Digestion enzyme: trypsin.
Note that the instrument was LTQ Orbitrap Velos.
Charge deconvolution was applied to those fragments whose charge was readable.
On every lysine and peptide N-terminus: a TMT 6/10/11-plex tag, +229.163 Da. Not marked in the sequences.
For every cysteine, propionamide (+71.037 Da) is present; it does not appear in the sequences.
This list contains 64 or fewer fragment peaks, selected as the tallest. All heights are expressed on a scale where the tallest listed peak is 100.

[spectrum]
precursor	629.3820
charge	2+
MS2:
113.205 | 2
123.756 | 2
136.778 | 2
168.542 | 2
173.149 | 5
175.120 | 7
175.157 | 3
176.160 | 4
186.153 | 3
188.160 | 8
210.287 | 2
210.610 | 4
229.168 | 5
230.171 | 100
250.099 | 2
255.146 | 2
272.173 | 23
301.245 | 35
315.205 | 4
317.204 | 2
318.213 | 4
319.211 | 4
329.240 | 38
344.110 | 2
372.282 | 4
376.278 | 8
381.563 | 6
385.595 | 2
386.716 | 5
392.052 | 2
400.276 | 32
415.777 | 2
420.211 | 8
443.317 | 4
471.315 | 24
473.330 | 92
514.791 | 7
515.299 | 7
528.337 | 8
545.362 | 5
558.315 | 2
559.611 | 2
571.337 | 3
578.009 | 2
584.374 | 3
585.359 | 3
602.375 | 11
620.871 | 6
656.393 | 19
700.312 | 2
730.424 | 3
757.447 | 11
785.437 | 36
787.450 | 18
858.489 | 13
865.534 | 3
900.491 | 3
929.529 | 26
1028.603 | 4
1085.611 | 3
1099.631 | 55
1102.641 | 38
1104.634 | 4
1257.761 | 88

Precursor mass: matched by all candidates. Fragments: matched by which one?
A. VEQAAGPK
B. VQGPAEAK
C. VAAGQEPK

Option C. Count the b and y ions that match: 5 for A, 3 for B and 13 for C.

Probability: 0.99
Assignments:
230.17: whole tag
301.25: a1
329.24: b1
372.28: a2
376.28: y1
400.28: b2
443.32: a3
471.32: b3
473.33: y2
528.34: b4
602.38: y3
620.87: p-NH3^2+
656.39: b5
730.42: y4
757.45: a6
785.44: b6
787.45: y5
858.49: y6
929.53: y7
1257.76: p